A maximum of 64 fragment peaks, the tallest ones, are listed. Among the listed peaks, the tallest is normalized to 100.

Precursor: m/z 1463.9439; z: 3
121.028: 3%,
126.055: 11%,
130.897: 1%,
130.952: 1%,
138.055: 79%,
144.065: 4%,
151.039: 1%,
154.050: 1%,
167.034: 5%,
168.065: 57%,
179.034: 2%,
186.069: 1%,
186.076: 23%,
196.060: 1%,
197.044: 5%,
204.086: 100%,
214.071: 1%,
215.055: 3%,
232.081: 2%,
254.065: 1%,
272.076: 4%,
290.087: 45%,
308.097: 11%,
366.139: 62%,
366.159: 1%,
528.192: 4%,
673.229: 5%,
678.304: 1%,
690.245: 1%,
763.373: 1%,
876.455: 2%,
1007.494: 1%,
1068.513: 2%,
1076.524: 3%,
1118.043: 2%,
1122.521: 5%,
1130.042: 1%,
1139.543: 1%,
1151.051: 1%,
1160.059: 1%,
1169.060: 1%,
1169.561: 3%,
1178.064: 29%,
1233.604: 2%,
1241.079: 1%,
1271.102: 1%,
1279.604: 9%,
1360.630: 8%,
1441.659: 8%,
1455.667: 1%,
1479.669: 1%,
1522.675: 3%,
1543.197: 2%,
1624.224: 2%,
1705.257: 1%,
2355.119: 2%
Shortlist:
1) YKGTAGNALMDGASQLVGEN(HexNAc4Hex5NeuGc2)R via the M+1 peak - 90%
Chemical formula: C173H282N34O95S; Theoretical neutral mass: 4387.8001 Da; Matched intensity: 85%; Order not shown by the fragments: Y1-A8, G12-R21
Assignments: 138.055 -> HexNAc fragment, 144.065 -> HexNAc fragment, 168.065 -> HexNAc-2H2O, 186.076 -> HexNAc-H2O, 204.086 -> HexNAc, 290.087 -> NeuGc-H2O, 308.097 -> NeuGc, 366.139 -> HexHexNAc, 528.192 -> Hex2HexNAc, 763.373 -> b8, 876.455 -> b9, 1007.494 -> b10, 1076.524 -> Y0 2+, 1122.521 -> b11, 1178.064 -> Y1 2+, 1279.604 -> Y2 2+, 1360.630 -> Y3 2+, 1441.659 -> Y4 2+, 1522.675 -> Y5 2+, 2355.119 -> Y1

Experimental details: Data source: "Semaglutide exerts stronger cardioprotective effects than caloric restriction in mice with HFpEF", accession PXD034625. Sample species: Mus musculus. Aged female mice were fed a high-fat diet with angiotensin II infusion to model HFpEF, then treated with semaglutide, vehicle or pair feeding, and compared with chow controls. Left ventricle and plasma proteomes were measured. The sample: material: blood plasma. Proteolysis was carried out with trypsin. The experiment used HCD for fragmentation.